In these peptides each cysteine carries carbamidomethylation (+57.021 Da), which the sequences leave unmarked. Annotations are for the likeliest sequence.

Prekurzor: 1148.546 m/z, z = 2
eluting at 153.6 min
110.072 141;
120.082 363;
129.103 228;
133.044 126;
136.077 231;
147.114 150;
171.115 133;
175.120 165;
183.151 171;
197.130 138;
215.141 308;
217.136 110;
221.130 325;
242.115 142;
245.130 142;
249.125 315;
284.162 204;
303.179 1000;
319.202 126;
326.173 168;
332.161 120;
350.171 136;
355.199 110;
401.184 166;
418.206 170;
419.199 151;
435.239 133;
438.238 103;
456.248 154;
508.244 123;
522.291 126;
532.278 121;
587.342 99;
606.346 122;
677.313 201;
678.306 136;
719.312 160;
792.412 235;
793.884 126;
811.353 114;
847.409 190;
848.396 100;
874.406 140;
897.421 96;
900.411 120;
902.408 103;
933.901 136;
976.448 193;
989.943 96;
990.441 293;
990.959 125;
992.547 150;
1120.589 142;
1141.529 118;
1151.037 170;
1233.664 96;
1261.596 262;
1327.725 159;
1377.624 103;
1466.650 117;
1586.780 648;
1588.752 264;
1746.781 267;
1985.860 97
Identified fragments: 120.082 = imm. F, 133.044 = imm. C(cam), 175.120 = y1, 221.130 = a2, 249.125 = b2, 303.179 = y2, 326.173 = internal PLD, 332.161 = b3-H2O, 350.171 = b3, 401.184 = y3-NH3, 418.206 = y3, 419.199 = b4-H2O, 532.278 = b5-H2O, 719.312 = y5, 793.884 = y12++, 847.409 = y6, 976.448 = y7, 1261.596 = y9, 1586.780 = y12, 1746.781 = y13
Interpretation: TFTSLCPLDWVEKWDDQR, almost certain
Formula: C103H150N26O32S | Theoretical neutral mass: 2295.0630 Da | Intensity explained: 44% | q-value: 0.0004 | Source protein: Cytochrome c oxidase subunit (CAALFM_C604250WA, A0A1D8PQD5) | Protein positions: 55-72 | Taxon: Candida albicans | Neutral mass: 2295.077 Da | Residues whose order the peaks leave open: T1-F2, S4-L5, P7-D9, W10-V11, W14-D15

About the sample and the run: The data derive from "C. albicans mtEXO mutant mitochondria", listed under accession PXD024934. Derived from Candida albicans. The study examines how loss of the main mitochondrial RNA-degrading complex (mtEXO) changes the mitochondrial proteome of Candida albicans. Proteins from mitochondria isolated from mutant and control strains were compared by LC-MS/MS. Conditions of this sample: material: isolated mitochondria; extract: FASP trypsin digest. Cleaved with trypsin. Fragmentation was carried out by HCD, with LTQ Orbitrap Elite as the instrument.